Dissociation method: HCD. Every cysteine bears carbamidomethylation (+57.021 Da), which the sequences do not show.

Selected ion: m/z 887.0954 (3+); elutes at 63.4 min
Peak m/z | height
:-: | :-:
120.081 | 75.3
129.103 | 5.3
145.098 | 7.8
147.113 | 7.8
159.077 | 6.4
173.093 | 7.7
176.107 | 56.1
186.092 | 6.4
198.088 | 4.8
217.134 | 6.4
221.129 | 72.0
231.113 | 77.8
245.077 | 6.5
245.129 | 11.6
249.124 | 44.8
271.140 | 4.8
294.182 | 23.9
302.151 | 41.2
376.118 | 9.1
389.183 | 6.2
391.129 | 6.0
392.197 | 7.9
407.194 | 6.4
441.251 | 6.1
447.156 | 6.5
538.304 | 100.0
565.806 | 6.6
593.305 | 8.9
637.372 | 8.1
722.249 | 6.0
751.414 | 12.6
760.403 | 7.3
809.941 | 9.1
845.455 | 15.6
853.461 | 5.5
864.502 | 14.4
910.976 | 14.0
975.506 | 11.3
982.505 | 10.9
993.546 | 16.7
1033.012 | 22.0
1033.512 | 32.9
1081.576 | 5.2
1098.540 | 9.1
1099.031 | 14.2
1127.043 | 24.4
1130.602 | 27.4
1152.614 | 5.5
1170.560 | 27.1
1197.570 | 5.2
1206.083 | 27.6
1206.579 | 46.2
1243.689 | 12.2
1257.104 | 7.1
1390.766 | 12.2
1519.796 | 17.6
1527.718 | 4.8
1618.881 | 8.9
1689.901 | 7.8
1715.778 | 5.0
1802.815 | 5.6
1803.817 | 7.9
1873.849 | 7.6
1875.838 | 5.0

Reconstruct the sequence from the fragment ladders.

At charge 3+, a precursor m/z of 887.0954 gives a neutral mass of 2658.264 Da.

y series read C-terminus first; origin at water plus a proton (19.018):
y1 147.113: +128.095 = K
y2 294.182: +147.069 = F
y3 441.251: +147.069 = F
y4 538.304: +97.053 = P
y5 637.372: +99.068 = V
y6 751.414: +114.042 = N
y7 864.502: +113.088 = L/I
y8 993.546: +129.044 = E
y9 1130.602: +137.056 = H
y10 1243.689: +113.087 = L/I
y11 1390.766: +147.077 = F
y12 1519.796: +129.030 = E
y13 1618.881: +99.085 = V
y14 1689.901: +71.020 = A
The last y ion falls 969.37 short of MH+, which corresponds to an unresolved gap

b series, read from the N-terminus, beginning at a proton (1.007):
b2 249.124: +248.117 = a gap that may be F + T (this step gives no order)
b4 407.194: +158.070 = a gap that may be A + S, or G + T (this step gives no order)

From b 407.194, y 1689.901 and the neutral mass: 563.18 = an unresolved gap

From these steps alone: {248.117}{158.070}{563.18}AVEFLHELNVPFFK. Each L may be isoleucine.

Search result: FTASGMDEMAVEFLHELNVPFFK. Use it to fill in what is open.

FT weighs 248.116, for the gap of 248.117.
AS weighs 158.069, for the gap of 158.070.
GMDEM weighs 563.172, for the gap of 563.18.
The whole peptide comes to 2658.250 Da, against 2658.264 measured.

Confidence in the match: 0.99
Explained peaks:
y1 +K 147.113
y2 +F 294.182
y3 +F 441.251
y3++ 221.129
y4 +P 538.304
y5 +V 637.372
y6 +N 751.414
y7 +L 864.502
y8 +E 993.546
y9 +H 1130.602
y9++ 565.806
y10 +L 1243.689
y11 +F 1390.766
y12 +E 1519.796
y12++ 760.403
y13 +V 1618.881
y13++ 809.941
y14 +A 1689.901
y14++ 845.455
y15++ +M 910.976
y16++ +E 975.506
y17++ +D 1033.012
y18++ +M 1098.540
y19++ +G 1127.043
y20++ +S 1170.560
y21++ +A 1206.083
b2 +FT 249.124
b4 +AS 407.194
y1-H2O 129.103
y21-NH3++ 1197.570
b2-H2O 231.113
b3-H2O 302.151
b4-H2O 389.183
int TA-CO 145.098
int AS 159.077
int TA 173.093
int PF-CO 217.134
int DE 245.077
int PF 245.129
int MDE 376.118
int SGMD 391.129
int PFF 392.197
int DEMA 447.156
imm(F) 120.081
y17++ isotope 1033.512
y21++ isotope 1206.579